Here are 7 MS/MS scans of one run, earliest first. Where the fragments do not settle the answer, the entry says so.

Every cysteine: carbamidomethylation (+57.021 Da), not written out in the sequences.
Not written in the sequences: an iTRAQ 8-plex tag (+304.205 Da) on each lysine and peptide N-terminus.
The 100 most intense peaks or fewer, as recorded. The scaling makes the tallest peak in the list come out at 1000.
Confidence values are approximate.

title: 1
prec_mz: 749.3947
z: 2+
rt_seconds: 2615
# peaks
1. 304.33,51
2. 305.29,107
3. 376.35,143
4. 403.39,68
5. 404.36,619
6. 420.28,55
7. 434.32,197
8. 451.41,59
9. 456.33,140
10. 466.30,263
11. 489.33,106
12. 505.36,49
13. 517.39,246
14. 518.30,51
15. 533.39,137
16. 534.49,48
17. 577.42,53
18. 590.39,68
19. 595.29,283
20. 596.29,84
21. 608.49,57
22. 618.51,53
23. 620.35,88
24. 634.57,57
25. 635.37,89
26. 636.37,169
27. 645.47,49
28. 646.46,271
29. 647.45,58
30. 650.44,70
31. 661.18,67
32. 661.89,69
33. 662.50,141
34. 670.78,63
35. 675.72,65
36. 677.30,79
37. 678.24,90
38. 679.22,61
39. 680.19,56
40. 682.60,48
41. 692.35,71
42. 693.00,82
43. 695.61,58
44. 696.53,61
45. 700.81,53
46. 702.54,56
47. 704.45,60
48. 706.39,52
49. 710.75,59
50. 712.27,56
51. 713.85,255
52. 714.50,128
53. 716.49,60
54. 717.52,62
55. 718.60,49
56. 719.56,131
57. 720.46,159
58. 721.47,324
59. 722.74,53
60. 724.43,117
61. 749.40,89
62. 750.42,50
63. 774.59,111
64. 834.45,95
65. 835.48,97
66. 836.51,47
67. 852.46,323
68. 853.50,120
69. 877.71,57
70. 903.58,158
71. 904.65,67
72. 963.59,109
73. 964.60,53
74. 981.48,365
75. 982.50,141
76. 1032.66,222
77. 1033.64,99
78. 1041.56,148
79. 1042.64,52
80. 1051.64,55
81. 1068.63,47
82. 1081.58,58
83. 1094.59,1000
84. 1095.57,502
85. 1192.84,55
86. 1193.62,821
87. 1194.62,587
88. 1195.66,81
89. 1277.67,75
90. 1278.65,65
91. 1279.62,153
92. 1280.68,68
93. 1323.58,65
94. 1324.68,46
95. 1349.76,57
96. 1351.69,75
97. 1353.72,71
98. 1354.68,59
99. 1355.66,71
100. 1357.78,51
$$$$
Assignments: 1094.59 [y8], 404.36 [b1], 1095.57 [y8 13C], 981.48 [y7], 852.46 [y6], 595.29 [y4], 646.46 [b3], 466.30 [y3], 517.39 [b2], 1032.66 [b6], 903.58 [b5], 376.35 [a1], 982.50 [y7 13C], 853.50 [y6 13C], 724.43 [y5], 774.59 [b4], 489.33 [a2], 1033.64 [b6 13C], 835.48 [y6-NH3], 834.45 [y6-H2O], 596.29 [y4 13C], 904.65 [b5 13C], 647.45 [b3 13C], 618.51 [a3], 577.42 [y4-H2O], 706.39 [y5-H2O], 518.30 [b2 13C], 836.51 [y6-NH3 13C]
Ranking:
1) VLEQEEYQR (prob. 99%)
PTMs: only the fixed ones
Elemental formula: C58[13C]7H104N17[15N]O22
Matched intensity: 44%
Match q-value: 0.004

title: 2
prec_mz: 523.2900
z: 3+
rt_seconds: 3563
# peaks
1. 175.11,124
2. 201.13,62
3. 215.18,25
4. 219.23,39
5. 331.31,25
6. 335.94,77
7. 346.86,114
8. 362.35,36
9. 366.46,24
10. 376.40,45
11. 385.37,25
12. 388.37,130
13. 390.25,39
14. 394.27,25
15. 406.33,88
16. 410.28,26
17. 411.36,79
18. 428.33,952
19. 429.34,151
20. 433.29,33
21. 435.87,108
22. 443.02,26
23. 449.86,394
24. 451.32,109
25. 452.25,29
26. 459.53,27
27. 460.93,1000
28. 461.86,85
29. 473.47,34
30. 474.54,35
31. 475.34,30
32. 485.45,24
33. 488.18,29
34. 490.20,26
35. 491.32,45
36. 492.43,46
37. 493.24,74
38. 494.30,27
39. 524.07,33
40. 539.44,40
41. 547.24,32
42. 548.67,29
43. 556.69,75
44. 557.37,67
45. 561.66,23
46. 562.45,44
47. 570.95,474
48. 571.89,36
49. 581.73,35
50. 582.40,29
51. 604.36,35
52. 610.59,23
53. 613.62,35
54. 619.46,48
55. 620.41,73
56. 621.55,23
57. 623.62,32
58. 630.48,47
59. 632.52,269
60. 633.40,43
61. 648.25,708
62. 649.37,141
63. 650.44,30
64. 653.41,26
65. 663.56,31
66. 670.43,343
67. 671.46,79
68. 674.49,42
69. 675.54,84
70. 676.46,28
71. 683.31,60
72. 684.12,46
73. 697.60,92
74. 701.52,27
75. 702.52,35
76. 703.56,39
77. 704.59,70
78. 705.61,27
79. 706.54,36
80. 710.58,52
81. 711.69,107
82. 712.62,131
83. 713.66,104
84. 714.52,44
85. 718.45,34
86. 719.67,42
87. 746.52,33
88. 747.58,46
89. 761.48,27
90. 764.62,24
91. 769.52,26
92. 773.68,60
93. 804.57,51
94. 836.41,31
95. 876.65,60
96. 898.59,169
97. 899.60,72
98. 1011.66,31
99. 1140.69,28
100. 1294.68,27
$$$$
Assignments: 428.33 [y4], 648.25 [b9^2+], 570.95 [b7^2+], 449.86 [y8^2+ or b5^2+], 670.43 [y6 or b3], 898.59 [y8 or b5], 429.34 [y4 13C], 175.11 [y1], 697.60 [b10^2+], 406.33 [b1], 557.37 [y5], 1011.66 [b6], 1140.69 [b7], 1294.68 [b9], 769.52 [b4], 410.28 [y4-H2O], 331.31 [y3]
Ranking:
1) TLEVEIEPGVR + a sodium ion in place of a proton (+21.982 Da) (site open) (prob. 90%)

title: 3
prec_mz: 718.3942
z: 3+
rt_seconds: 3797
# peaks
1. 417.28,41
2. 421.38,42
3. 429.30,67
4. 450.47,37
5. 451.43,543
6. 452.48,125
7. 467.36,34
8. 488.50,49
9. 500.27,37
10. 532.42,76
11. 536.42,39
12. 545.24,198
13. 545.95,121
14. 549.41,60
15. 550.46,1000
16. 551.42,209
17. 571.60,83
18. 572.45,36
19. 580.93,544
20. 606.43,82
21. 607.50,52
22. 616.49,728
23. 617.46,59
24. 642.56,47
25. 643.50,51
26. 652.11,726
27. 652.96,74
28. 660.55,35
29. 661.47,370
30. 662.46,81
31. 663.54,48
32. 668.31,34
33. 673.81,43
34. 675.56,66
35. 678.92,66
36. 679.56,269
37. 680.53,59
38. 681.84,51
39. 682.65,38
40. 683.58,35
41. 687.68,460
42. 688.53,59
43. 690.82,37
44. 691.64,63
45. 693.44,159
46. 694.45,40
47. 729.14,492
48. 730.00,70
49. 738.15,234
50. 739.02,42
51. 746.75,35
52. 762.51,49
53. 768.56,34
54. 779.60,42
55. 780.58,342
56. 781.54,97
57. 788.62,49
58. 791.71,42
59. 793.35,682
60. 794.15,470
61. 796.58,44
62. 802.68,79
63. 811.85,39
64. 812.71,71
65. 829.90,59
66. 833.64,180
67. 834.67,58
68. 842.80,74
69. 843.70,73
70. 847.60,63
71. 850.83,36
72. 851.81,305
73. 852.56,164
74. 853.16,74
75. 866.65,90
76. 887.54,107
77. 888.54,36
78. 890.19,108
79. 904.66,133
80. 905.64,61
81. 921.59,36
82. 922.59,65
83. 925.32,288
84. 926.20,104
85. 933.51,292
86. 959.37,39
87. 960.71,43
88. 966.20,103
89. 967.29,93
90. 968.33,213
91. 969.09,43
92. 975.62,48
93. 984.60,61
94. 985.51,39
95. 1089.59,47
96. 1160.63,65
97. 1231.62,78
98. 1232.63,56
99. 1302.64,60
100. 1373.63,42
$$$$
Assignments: 550.46 [y2], 616.49 [b8^2+], 652.11 [b9^2+], 580.93 [b7^2+], 451.43 [y1], 729.14 [b11-H2O^2+], 687.68 [b10^2+], 661.47 [b3], 780.58 [y4], 851.81 [b13^2+ or y5], 679.56 [y3], 738.15 [b11^2+ or y11-H2O^2+], 551.42 [y2 13C], 833.64 [y5-H2O], 904.66 [y6-H2O], 452.48 [y1 13C], 887.54 [b5], 781.54 [y4 13C], 1231.62 [b8], 922.59 [y6], 1160.63 [b7], 680.53 [y3 13C], 1232.63 [b8 13C], 762.51 [y4-H2O], 1089.59 [b6], 888.54 [b5 13C]
Ranking:
1) NLEPEW[+15.9949]AAAATEVK (prob. 50%)
2) NLEP[+15.9949]EWAAAATEVK (prob. 20%)

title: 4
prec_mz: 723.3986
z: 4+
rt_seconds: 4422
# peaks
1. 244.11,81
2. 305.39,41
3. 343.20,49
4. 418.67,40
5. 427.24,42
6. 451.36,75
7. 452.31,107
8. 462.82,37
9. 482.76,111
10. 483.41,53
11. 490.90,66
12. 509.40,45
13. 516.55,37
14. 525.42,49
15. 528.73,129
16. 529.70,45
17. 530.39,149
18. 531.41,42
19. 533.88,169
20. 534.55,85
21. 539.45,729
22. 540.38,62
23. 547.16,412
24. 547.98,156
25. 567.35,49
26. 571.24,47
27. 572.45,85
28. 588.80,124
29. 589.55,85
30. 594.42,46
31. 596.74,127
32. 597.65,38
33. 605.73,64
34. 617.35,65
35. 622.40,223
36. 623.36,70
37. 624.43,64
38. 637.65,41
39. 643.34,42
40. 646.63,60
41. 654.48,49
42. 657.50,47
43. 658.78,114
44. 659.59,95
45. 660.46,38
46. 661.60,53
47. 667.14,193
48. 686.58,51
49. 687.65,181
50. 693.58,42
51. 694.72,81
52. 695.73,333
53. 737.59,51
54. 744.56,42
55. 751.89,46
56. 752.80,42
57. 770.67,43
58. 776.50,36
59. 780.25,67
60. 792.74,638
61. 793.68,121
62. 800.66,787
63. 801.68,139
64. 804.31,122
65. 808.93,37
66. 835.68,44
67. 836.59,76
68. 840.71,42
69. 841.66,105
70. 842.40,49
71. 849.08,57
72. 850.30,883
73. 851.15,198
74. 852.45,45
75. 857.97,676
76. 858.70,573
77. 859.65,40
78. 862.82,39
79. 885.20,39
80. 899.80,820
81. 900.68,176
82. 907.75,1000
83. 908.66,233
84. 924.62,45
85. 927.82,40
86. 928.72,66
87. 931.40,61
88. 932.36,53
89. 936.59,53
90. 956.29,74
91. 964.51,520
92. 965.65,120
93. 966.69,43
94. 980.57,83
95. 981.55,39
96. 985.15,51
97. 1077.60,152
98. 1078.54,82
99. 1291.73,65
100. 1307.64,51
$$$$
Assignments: 907.75 [y14^2+], 800.66 [y12^2+], 539.45 [b7^2+], 857.97 [y13^2+], 964.51 [b6], 695.73 [y10^2+], 622.40 [b3], 667.14 [y9^2+], 1077.60 [b7], 530.39 [y4], 965.65 [b6 13C], 482.76 [b6^2+], 452.31 [b1], 572.45 [y13^3+], 1078.54 [b7 13C], 623.36 [b3 13C], 1291.73 [b9], 617.35 [y5], 594.42 [a3], 509.40 [b2], 531.41 [y4 13C]
Ranking:
1) M[+15.9949]GLVDQLVDPLGP[+15.9949]GIKSPEER (prob. 70%)

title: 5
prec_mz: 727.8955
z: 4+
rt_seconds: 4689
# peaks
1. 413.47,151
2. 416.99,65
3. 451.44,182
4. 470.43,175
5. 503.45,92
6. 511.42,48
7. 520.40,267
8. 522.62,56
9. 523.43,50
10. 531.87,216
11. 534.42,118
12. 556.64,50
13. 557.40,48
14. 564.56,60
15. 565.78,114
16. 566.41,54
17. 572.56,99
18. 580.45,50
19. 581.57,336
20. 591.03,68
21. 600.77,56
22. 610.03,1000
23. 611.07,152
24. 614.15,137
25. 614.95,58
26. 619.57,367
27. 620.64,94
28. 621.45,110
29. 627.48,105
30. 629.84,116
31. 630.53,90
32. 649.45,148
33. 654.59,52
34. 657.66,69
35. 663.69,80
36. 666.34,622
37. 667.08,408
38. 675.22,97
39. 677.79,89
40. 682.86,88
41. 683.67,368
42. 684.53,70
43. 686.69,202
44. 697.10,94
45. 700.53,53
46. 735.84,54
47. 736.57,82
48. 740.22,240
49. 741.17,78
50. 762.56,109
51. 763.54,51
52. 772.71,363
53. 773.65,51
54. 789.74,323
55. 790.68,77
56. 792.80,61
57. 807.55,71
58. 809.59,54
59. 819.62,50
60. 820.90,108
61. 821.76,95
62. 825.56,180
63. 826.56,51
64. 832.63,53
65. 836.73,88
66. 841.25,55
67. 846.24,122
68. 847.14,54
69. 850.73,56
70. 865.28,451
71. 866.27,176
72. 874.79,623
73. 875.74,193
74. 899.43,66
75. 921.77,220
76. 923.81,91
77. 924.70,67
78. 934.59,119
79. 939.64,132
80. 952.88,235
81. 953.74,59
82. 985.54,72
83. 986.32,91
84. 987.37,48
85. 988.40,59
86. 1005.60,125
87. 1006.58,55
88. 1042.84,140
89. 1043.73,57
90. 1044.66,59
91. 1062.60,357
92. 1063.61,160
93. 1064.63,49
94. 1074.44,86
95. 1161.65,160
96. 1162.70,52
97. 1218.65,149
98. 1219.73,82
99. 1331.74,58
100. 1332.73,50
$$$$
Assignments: 610.03 [b10^2+], 874.79 [y13^2+], 666.34 [b11^2+], 865.28 [b15^2+], 683.67 [y9^2+], 619.57 [y8^2+], 772.71 [b13^2+], 1062.60 [b8], 581.57 [b9^2+], 789.74 [y11^2+], 520.40 [b2], 952.88 [y15^2+], 921.77 [b16^2+], 451.44 [y1], 825.56 [y4], 470.43 [y5^2+], 1161.65 [b9], 1063.61 [b8 13C], 413.47 [y4^2+], 1218.65 [b10], 649.45 [b3], 1042.84 [b18^2+], 939.64 [y5], 1005.60 [b7], 846.24 [y12^2+], 934.59 [b6], 534.42 [y6^2+], 621.45 [a3], 762.56 [b4], 836.73 [b14^2+], 1074.44 [y18^2+], 807.55 [y4-H2O], 1044.66 [b8-H2O], 1331.74 [b11], 1006.58 [b7 13C], 826.56 [y4 13C], 1332.73 [b11 13C], 819.62 [b5]
Ranking:
1) TNELGDAGVGLVLQGLQNP[+15.9949]TCK (prob. 75%)

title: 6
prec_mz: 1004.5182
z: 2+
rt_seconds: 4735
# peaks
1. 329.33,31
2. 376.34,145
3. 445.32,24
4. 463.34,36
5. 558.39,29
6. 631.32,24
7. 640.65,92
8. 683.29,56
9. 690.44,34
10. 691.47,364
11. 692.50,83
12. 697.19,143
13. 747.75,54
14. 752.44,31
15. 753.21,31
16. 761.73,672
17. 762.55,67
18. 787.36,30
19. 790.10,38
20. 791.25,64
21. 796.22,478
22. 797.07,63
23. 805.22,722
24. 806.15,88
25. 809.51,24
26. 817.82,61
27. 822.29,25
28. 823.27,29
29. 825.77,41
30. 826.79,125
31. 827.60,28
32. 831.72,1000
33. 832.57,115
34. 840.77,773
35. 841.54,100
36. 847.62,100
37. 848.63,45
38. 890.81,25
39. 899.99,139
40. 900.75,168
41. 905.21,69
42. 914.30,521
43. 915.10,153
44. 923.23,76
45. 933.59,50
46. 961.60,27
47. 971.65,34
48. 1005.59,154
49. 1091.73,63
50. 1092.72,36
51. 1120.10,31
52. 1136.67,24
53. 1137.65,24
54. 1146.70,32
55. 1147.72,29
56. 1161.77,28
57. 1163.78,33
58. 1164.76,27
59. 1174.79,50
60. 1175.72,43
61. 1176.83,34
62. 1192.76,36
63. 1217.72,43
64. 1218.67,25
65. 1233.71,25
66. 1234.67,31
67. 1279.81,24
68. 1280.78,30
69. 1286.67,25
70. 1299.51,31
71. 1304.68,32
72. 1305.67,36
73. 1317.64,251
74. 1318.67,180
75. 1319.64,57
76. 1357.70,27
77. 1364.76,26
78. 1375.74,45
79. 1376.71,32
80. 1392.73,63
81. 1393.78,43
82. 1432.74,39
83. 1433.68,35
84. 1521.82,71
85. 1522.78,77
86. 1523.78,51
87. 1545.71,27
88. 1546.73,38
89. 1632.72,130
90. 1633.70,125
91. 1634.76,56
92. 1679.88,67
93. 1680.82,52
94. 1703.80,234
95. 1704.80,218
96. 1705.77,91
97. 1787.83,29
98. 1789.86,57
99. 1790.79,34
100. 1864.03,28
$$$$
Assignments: 831.72 [b13-H2O^2+], 840.77 [b13^2+], 805.22 [b12^2+], 761.73 [b11^2+], 914.30 [b14^2+], 796.22 [b12-H2O^2+], 691.47 [b4], 1317.64 [y11], 1318.67 [y11 13C], 376.34 [b1], 697.19 [b10^2+], 1632.72 [y14], 1633.70 [y14 13C], 847.62 [b5], 640.65 [b9^2+], 692.50 [b4 13C], 1522.78 [b11 13C], 1521.82 [b11], 1679.88 [b13], 1091.73 [b7], 1392.73 [b10], 1680.82 [b13 13C], 1174.79 [b8-H2O], 1375.74 [b10-NH3], 848.63 [b5 13C], 1393.78 [b10 13C], 1432.74 [y12], 1192.76 [b8], 1092.72 [b7 13C], 463.34 [b2], 1433.68 [y12 13C], 1376.71 [b10-NH3 13C], 329.33 [y2], 558.39 [b3-H2O], 1545.71 [y13], 1279.81 [b9], 445.32 [b2-H2O]
Ranking:
1) ASLDRPFTSLESAFY (prob. 99%)
PTMs: only the fixed ones
Elemental formula: C85[13C]7H138N21[15N]O28
Matched intensity: 65%
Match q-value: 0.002

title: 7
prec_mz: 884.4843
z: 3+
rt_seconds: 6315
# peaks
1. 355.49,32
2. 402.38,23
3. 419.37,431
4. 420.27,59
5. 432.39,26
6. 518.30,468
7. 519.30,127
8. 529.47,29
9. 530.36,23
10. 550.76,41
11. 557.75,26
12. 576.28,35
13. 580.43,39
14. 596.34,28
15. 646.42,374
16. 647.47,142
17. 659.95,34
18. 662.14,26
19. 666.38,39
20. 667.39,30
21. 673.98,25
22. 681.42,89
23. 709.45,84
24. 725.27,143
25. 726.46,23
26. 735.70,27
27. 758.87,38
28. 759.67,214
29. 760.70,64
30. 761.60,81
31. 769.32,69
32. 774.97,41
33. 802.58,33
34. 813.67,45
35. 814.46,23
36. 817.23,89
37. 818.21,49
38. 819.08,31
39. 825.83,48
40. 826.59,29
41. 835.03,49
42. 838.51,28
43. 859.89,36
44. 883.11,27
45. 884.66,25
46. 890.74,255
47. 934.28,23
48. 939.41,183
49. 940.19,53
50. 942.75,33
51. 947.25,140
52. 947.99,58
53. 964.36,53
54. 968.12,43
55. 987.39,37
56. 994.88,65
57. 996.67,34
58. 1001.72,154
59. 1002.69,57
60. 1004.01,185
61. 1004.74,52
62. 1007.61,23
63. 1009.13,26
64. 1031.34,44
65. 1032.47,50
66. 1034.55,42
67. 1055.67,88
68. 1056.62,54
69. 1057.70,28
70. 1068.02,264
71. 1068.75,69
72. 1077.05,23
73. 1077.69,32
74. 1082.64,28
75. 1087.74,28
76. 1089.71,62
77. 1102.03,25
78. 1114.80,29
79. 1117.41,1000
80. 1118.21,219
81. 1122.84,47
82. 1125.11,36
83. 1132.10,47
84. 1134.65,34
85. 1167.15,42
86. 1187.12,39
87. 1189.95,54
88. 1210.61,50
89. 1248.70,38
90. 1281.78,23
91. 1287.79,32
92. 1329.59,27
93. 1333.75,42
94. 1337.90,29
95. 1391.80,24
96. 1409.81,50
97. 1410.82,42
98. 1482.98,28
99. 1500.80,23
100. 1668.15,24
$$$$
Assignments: 1117.41 [y20^2+], 890.74 [y16^2+], 947.25 [y17^2+], 673.98 [y12^2+], 1391.80 [b10]
Ranking:
1) LRLALCSADSVAFPMLTHSTR with an M+1 precursor (prob. 40%)

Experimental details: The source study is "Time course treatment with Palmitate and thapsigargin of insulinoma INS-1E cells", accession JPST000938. Sample origin: Rattus rattus. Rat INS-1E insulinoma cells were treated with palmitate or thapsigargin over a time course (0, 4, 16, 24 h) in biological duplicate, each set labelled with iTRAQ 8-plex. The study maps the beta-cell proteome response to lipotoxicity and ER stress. Sample conditions: material: INS-1E insulinoma cells; strain: INS-1E. Enzyme used for proteolysis: trypsin. For these measurements the instrument was LTQ Orbitrap Velos and fragmentation was done by CID. The fragment scans are low resolution (about ±0.5 m/z).